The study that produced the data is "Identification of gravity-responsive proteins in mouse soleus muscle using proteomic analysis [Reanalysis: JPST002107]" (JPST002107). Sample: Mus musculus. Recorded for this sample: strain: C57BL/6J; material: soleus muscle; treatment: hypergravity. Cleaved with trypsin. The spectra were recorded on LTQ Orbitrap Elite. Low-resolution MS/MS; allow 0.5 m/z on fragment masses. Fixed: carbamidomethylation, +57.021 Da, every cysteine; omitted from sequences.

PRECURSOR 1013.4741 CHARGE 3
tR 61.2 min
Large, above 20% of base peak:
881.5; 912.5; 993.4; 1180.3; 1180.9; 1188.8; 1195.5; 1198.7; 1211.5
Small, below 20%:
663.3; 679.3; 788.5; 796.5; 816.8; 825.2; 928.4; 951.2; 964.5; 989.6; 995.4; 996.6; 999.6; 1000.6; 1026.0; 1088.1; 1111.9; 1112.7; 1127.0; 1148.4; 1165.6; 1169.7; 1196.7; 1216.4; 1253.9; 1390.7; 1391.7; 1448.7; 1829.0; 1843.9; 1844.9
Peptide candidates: unassigned
Neutral mass: 3037.400 Da